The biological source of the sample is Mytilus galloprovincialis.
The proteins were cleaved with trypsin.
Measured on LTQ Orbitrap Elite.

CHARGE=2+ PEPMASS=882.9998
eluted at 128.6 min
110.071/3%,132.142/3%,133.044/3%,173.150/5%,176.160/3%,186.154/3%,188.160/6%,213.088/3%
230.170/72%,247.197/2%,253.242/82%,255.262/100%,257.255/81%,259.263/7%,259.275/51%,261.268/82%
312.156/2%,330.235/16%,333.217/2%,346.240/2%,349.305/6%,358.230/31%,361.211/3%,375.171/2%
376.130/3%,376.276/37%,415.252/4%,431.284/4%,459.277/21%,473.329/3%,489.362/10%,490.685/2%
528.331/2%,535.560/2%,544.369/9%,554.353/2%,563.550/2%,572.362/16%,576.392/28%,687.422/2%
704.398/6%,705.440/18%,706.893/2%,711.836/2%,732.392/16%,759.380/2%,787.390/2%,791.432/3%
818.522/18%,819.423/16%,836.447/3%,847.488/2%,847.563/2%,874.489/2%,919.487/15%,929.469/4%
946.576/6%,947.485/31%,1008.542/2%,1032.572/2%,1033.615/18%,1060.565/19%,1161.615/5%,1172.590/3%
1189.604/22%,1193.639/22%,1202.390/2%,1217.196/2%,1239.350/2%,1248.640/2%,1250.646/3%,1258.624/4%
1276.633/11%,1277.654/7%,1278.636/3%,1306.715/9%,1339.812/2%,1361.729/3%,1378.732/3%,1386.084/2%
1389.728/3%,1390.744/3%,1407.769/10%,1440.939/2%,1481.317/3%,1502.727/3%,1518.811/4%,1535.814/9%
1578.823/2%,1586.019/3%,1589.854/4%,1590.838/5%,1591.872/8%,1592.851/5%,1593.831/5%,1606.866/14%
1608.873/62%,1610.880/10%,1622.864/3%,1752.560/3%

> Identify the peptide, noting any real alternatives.
  (tmt)-QTLC(cam)SQLESIK(tmt)	99%

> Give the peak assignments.
376.276 = y(1); 489.362 = y(2); 576.392 = y(3); 705.440 = y(4); 818.522 = y(5); 946.576 = y(6); 1033.615 = y(7); 1193.639 = y(8); 1306.715 = y(9); 1407.769 = y(10); 704.398 = y(10)++; 358.230 = b(1); 459.277 = b(2); 572.362 = b(3); 732.392 = b(4); 819.423 = b(5); 947.485 = b(6); 1060.565 = b(7); 1189.604 = b(8); 1276.633 = b(9); 1389.728 = b(10); 687.422 = y(4)-H2O; 1390.744 = y(10)-NH3; 554.353 = b(3)-H2O; 929.469 = b(6)-H2O; 1172.590 = b(8)-NH3; 1258.624 = b(9)-H2O; 330.235 = a(1); 431.284 = a(2); 544.369 = a(3); 791.432 = a(5); 919.487 = a(6); 1032.572 = a(7); 1161.615 = a(8); 1248.640 = a(9); 1361.729 = a(10); 874.489 = precursor-NH3++; 375.171 = int(TLC(cam)); 376.130 = int(C(cam)SQ); 133.044 = Imm-C(cam); 230.170 = whole tag

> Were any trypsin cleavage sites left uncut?
Zero.

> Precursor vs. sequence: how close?
The calculated value is m/z 883.0001, and the resulting error is -0.4 ppm.